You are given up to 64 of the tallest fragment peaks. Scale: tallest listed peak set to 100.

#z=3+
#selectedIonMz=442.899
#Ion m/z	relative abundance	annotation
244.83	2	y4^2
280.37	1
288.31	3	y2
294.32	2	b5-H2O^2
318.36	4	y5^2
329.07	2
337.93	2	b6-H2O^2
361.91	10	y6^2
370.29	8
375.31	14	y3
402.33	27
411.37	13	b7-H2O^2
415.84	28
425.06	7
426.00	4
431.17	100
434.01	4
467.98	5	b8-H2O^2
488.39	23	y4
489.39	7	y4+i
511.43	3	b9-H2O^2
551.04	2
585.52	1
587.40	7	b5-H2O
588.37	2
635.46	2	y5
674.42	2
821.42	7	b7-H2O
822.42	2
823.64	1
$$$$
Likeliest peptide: EPHLQSM(+15.99)LSLR [99%]
Modified residues: oxidation on M7; Chemical formula: C56H95N17O18S; Theoretical neutral mass: 1325.6762 Da; Bonds covered: 5 of 10; Protein: Protein TANC2 (TANC2, Q9HCD6); Residues: 495-505; Protein's organism: Homo sapiens; Neutral mass: 1325.675 Da; Stretches of unproven order: E1-Q5, L10-R11

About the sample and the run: The sample was obtained from Homo sapiens. Experimental condition: strain: MCF-7; material: cells; extract: immunoprecipitate, in-gel trypsin digest. Enzyme: trypsin. Expect fragment mass errors of up to 0.5 m/z.